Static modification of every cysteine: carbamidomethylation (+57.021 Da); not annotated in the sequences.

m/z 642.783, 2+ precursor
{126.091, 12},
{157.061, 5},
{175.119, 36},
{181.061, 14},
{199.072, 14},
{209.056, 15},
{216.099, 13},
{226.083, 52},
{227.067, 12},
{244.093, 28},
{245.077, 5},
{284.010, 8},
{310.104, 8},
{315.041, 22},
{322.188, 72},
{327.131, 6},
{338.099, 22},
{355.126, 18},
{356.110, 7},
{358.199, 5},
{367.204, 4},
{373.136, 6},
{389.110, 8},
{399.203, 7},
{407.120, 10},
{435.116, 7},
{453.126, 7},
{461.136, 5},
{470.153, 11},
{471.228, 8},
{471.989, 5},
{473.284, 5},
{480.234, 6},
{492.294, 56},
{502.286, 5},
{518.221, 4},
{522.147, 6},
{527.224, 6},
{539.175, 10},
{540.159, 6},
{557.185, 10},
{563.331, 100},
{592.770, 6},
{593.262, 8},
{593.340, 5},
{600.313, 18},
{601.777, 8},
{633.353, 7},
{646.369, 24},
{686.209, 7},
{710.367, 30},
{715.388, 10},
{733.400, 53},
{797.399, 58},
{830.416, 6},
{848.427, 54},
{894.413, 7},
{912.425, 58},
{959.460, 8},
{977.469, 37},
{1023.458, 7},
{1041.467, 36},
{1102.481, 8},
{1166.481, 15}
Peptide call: ENEDSM[+15.9949]AK[+42.0106]FR
ID confidence: 0.99
Molecular formula: C52H81N15O21S
Theoretical neutral mass: 1283.5452 Da
Bonds covered: 8 of 9
Protein: Eukaryotic translation initiation factor 3 subunit C (NIP1, P32497)
Position in protein: 208-217
Precursor neutral mass: 1283.551 Da
Order taken from the database: E1-N2
Peak identities:
  126.091 Imm-K(ac)-17
  175.119 y_1
  216.099 a_2
  226.083 b_2-18
  227.067 b_2-17
  244.093 b_2
  245.077 int ED
  322.188 y_2
  355.126 b_3-18
  356.110 b_3-17
  367.204 y_6-64^2
  373.136 b_3
  399.203 y_6^2
  470.153 b_4-18
  492.294 y_3
  557.185 b_5-18
  563.331 y_4
  646.369 y_5-64
  710.367 y_5
  733.400 y_6-64
  797.399 y_6
  848.427 y_7-64
  894.413 y_7-18
  912.425 y_7
  977.469 y_8-64
  1023.458 y_8-18
  1041.467 y_8

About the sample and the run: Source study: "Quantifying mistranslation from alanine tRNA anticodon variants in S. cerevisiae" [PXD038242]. Source organism: Saccharomyces cerevisiae. Conditions of this sample: material: cells; medium: medium lacking leucine and uracil. The peptides result from digestion with trypsin. Data were collected with HCD fragmentation on Orbitrap Eclipse.